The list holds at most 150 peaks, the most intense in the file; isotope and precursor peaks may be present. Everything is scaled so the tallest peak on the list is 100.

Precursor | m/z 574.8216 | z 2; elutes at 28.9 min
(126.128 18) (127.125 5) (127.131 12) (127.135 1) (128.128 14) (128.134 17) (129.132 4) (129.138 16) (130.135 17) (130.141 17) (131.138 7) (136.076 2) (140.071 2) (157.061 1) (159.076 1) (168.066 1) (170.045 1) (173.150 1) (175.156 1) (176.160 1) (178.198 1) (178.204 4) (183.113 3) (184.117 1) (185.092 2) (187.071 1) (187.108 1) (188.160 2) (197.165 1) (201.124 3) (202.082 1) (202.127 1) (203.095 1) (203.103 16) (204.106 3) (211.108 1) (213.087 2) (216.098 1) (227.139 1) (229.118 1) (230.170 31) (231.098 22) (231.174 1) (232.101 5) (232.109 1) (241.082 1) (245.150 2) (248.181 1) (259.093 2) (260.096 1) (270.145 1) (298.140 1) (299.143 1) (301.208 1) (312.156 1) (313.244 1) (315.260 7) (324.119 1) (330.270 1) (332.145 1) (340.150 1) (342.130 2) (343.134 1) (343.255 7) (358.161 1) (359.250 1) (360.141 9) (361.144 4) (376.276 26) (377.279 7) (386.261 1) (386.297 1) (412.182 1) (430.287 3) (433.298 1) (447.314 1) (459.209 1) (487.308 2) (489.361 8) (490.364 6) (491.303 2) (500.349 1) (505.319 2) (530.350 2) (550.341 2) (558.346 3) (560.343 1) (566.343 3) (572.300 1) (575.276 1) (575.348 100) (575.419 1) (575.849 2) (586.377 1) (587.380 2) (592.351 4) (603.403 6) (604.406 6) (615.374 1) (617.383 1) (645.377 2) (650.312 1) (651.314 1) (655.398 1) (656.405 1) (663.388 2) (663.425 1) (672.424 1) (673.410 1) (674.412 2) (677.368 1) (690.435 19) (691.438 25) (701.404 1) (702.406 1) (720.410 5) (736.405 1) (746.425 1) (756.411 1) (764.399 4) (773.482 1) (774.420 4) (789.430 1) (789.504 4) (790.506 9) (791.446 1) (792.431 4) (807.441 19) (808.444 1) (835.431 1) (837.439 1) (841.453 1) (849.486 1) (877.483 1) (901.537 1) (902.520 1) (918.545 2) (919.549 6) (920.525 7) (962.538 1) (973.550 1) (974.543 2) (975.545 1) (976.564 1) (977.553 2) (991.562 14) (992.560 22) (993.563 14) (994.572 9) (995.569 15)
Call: TEEVSNLK[TMT6plex]
Confidence in the match: 99%
Elemental formula: C46[13C]4H86N11[15N]O18 | Calculated monoisotopic mass: 1147.6288 Da | Error: -0.1 ppm | Backbone bonds with an ion: 6 of 7 | Protein match: La-related protein 1 (Larp1, Q6ZQ58) | Protein positions: 509-516 | Species: Mus musculus | Measured neutral mass: 1147.629 Da | Order not shown by the fragments: T1-E2
Annotation: {"230.170": "tag ion", "376.276": "y1", "231.098": "b2", "690.435": "y4", "126.128": "reporter", "130.141": "reporter", "128.134": "reporter", "130.135": "reporter", "203.103": "a2", "129.138": "reporter", "128.128": "reporter", "127.131": "reporter", "360.141": "b3", "489.361": "y2", "377.279": "y1 M+1", "131.138": "reporter", "603.403": "y3", "127.125": "reporter", "232.101": "b2 M+1", "129.132": "reporter", "361.144": "b3 M+1", "789.504": "y5", "204.106": "a2 M+1", "342.130": "b3-18", "213.087": "b2-18", "918.545": "y6", "231.174": "tag ion M+1", "673.410": "y4-17", "586.377": "y3-17", "332.145": "a3", "359.250": "y1-17", "672.424": "y4-18", "340.150": "EEV-18 internal", "127.135": "reporter", "343.134": "b3-18 M+1", "459.209": "b4", "358.161": "EEV internal"}

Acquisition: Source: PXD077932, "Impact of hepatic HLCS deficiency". The sample was taken from Mus musculus. Conditions of this sample: run type: fraction series; material: liver; genotype: Hlcs floxed; time: 24 h fasted; tmt mix: eGFP-injected control and iCre-injected Hlcs liver knockout; fraction: 3. The protease used was trypsin. These are HCD spectra acquired on Orbitrap Fusion Lumos.